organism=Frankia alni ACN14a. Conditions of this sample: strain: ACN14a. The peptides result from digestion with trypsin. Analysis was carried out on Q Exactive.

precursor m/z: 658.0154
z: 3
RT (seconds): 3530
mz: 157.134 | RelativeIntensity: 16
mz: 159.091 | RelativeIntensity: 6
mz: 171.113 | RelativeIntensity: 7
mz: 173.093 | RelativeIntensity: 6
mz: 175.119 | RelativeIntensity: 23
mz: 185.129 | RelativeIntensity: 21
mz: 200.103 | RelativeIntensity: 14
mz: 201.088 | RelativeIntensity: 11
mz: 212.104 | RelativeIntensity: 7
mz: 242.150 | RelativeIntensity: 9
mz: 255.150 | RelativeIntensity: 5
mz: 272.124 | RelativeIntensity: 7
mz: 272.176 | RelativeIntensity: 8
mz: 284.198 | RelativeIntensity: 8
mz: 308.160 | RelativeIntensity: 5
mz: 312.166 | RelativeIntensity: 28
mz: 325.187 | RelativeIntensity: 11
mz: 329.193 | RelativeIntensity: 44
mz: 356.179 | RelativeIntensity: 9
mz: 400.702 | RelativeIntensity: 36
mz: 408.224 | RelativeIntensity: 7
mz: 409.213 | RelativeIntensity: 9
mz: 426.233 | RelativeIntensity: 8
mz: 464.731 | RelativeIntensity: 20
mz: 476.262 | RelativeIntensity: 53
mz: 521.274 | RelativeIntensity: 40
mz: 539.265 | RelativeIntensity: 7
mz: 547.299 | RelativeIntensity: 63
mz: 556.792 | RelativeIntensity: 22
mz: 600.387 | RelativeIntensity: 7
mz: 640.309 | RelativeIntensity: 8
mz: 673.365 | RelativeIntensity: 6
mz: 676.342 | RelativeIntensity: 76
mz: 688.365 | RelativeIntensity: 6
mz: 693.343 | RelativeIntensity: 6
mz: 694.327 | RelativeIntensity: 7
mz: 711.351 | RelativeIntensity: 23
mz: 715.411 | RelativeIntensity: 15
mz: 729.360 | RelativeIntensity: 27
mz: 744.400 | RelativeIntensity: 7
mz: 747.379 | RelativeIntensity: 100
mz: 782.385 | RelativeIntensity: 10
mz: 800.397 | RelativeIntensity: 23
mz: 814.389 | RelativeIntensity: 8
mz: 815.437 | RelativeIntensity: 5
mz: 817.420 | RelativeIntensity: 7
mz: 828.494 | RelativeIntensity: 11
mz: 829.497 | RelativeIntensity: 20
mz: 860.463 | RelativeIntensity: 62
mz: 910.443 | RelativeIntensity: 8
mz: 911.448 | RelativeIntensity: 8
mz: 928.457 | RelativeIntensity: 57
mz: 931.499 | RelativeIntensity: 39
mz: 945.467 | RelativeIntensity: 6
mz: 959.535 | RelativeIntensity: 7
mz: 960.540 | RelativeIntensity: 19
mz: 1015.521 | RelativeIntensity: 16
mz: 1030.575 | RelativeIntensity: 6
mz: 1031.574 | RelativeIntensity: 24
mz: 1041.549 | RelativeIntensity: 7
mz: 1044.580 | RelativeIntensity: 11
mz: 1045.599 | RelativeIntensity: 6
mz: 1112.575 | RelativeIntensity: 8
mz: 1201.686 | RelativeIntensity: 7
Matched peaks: 175.119 (y(1)+), 329.193 (y(3)+), 476.262 (y(4)+), 547.299 (y(5)+), 676.342 (y(6)+), 747.379 (y(7)+), 860.463 (y(8)+), 931.499 (y(9)+), 1044.580 (y(10)+), 212.104 (b(2)+), 325.187 (b(3)+), 426.233 (b(4)+), 729.360 (b(7)+), 800.397 (b(8)+), 928.457 (b(9)+), 1041.549 (b(10)+), 1112.575 (b(11)+), 312.166 (y(3)-NH3+), 308.160 (b(3)-NH3+), 408.224 (b(4)-H2O+), 409.213 (b(4)-NH3+), 539.265 (b(5)-H2O+), 640.309 (b(6)-H2O+), 711.351 (b(7)-H2O+), 782.385 (b(8)-H2O+), 910.443 (b(9)-H2O+), 157.134 (int(LA-CO)), 173.093 (int(TA)), 185.129 (int(LA)), 200.103 (int(AQ)), 201.088 (int(AE)), 242.150 (int(QL)), 272.124 (int(AEA)), 911.448 (b(9)-H2O+ isotope)
What it could be:
1. NPLTMTAAQLALAEAFPGR, probability 0.95
Mods: none
Theoretical neutral mass: 1971.0248 Da
Mass error: -0.2 ppm
Bonds covered: 14 of 18
Protein's organism: Frankia alni
Residues whose order the peaks leave open: N1-P2, M5-A7, P17-G18